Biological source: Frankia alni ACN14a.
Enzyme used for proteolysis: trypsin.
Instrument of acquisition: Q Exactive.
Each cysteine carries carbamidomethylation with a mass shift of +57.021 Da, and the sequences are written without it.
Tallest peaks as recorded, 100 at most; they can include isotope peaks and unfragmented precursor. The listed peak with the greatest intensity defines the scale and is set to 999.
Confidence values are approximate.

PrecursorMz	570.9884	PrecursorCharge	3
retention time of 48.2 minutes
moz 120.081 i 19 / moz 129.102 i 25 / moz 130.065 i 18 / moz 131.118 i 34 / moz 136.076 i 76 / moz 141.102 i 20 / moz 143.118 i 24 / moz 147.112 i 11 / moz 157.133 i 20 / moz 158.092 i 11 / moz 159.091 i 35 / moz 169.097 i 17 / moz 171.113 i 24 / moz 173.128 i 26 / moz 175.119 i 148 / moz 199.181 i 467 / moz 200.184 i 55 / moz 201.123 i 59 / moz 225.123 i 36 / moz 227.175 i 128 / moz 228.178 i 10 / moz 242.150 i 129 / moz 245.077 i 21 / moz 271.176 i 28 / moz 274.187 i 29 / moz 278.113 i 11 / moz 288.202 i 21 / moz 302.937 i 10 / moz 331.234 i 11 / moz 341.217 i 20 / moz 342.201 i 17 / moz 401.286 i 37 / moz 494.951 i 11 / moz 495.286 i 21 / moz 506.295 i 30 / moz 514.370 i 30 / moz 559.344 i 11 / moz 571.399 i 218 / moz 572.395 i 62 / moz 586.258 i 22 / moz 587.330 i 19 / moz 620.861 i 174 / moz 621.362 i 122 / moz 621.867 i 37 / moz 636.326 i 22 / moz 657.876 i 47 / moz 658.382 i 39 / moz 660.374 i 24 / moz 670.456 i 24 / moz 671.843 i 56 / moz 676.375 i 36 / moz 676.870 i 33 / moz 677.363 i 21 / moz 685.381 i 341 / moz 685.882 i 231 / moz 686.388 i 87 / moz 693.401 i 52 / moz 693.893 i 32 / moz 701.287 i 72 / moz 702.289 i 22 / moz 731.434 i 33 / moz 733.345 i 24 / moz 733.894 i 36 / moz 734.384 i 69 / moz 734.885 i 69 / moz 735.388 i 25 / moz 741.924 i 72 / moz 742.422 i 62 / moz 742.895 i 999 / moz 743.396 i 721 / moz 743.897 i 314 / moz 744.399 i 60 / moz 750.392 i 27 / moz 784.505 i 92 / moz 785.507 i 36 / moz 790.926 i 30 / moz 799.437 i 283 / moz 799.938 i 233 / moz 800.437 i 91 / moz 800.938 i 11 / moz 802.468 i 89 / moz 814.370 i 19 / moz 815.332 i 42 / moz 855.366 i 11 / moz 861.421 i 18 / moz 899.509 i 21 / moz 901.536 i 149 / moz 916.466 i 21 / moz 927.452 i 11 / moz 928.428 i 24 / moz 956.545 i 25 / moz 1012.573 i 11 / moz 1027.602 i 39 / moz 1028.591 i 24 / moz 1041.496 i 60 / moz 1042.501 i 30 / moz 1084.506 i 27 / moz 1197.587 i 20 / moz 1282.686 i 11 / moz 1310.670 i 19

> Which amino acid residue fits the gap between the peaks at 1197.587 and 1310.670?
The residue matching the gap of 113.083 is leucine or isoleucine (L/I), residue mass 113.084.

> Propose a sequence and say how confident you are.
{"LLDEGRAGDNVGLLLR": 0.99}

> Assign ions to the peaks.
742.895 y14(2+), 743.396 y14(2+) iso1, 199.181 a2, 685.381 y13(2+), 743.897 y14(2+) iso2, 799.437 y15(2+), 799.938 y15(2+) iso1, 685.882 y13(2+) iso1, 620.861 y12(2+), 175.119 y1, 227.175 b2, 621.362 y12(2+) iso1, 784.505 y7, 800.437 y15(2+) iso2, 686.388 y13(2+) iso2, 734.885 y14-17(2+) iso1, 734.384 y14-17(2+), 744.399 y14(2+) iso3, 1041.496 b10, 200.184 a2 iso1, 401.286 y3, 621.867 y12(2+) iso2, 676.375 y13-18(2+), 785.507 y7 iso1, 733.894 y14-18(2+), 676.870 y13-18(2+) iso1, 514.370 y4, 790.926 y15-17(2+), 1042.501 b10 iso1, 271.176 y2-17, 956.545 y9, 735.388 y14-17(2+) iso2, 143.118 internal-GL-28, 171.113 internal-GL, 670.456 y6, 245.077 internal-DE, 288.202 y2, 1197.587 b12, 1310.670 b13, 342.201 b3, 927.452 b9, 158.092 y1-17, 800.938 y15(2+) iso3, 228.178 b2 iso1
Further peaks fit a co-eluting peptide: IQVAATLDALK (2+, m/z 571.84): 147.112 y1, 242.150 b2, 331.234 y3, 341.217 b3, 559.344 y5, 731.434 y7, 802.468 y8, 901.536 y9